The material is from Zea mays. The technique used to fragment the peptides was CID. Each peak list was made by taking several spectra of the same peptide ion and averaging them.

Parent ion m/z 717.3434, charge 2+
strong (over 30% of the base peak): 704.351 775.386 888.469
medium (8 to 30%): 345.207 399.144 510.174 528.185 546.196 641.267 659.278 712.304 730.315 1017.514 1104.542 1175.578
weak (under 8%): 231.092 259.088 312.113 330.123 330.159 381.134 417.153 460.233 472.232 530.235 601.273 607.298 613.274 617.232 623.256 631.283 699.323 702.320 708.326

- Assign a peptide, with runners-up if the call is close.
  EEASELAPFDPTK
Est. probability: 99%

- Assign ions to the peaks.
  - y6, 704.351
- y7, 775.386
- y8, 888.469
- b5-18, 528.185
- b6-18, 641.267
- b6, 659.278
- b7, 730.315
- b7-18, 712.304
- y10, 1104.542
- y9, 1017.514
- y11, 1175.578
- y3, 345.207
- b5, 546.196
- b4-18, 399.144
- b3, 330.123
- b3-18, 312.113
- b2, 259.088
- a6, 631.283
- b4, 417.153
- y4, 460.233
- a2, 231.092
- precursor-18(2+), 708.326
- y5, 607.298
- a7, 702.320
- internal SEL, 330.159

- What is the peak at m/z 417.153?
  The ion b4 gives the peak at m/z 417.153; it corresponds to the first 4 residues (EEAS), charge 1+.

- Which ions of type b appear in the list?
  b2, b3, b4, b5, b6 and b7.

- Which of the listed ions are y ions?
  y3, y4, y5, y6, y7, y8, y9, y10 and y11.